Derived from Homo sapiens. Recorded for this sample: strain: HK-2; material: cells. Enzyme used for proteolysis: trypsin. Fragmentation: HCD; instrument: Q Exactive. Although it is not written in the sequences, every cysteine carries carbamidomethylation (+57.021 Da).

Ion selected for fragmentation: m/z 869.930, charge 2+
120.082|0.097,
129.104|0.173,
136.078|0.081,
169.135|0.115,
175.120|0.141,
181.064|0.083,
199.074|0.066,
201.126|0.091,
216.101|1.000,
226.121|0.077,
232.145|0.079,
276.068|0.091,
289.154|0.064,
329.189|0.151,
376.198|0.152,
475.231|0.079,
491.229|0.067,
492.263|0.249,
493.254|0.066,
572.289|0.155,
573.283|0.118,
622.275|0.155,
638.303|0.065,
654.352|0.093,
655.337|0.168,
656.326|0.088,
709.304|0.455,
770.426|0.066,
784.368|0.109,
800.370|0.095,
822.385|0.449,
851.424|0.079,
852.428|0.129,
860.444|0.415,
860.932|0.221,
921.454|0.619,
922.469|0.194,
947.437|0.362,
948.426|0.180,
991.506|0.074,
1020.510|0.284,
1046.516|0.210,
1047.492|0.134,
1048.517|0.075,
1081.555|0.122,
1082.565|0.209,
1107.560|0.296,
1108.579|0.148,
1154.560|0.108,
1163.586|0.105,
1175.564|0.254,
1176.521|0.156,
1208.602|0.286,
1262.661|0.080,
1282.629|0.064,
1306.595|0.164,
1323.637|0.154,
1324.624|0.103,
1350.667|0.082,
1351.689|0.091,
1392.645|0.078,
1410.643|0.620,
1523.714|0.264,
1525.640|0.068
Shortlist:
#1 SQISDTSVVLSMDNSR (prob. 0.99)
Modified residues: none
Calculated monoisotopic mass: 1737.8203 Da
Share of listed intensity explained: 48%
Bond coverage: 13 of 15
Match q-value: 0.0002
Precursor neutral mass: 1737.845 Da
Termini: one end was not made by the enzyme
Assignments: 216.101 b2+, 1410.643 y13+, 921.454 y8+, 709.304 y6+, 822.385 y7+, 1107.560 y10+, 1208.602 y11+, 1020.510 y9+, 860.932 parent-H2O++, 1306.595 y12-NH3+, 622.275 y5+, 1323.637 y12+, 376.198 y3+, 329.189 b3+, 175.120 y1+, 201.126 internal-IS, 1392.645 y13-H2O+, 491.229 y4+, 199.074 b2-NH3+